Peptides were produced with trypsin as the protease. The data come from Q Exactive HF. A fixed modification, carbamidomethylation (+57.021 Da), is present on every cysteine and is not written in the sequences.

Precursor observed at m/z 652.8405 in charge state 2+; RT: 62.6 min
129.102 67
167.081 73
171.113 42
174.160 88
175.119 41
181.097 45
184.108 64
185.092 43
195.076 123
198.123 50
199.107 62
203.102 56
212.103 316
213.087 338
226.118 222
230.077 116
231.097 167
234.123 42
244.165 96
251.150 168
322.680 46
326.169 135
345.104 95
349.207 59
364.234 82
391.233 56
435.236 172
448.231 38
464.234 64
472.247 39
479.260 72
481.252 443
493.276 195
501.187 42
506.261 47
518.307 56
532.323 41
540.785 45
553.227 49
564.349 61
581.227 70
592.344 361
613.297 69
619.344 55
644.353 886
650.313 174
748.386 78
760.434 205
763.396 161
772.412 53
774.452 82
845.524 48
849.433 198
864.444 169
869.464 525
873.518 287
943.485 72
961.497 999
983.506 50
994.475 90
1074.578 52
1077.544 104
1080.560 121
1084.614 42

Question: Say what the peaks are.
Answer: 129.102 [y1-H2O] | 203.102 [a2] | 213.087 [b2-H2O] | 231.097 [b2] | 326.169 [b3-H2O] | 349.207 [y3] | 464.234 [y4] | 472.247 [y8-H2O(2+)] | 481.252 [y8(2+)] | 613.297 [internal PTLWD] | 650.313 [y5] | 763.396 [y6] | 864.444 [y7] | 943.485 [y8-H2O] | 961.497 [y8] | 1074.578 [y9]

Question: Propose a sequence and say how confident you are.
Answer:
- ETIPTLWDTTK: 0.99
Further peaks fit a co-eluting peptide: NDDLTELDFPK (2+, m/z 653.81): 230.077 [b2] | 244.165 [y2] | 345.104 [b3] | 391.233 [y3] | 506.261 [y4] | 619.344 [y5] | 748.386 [y6] | 849.433 [y7] | 1077.544 [y9]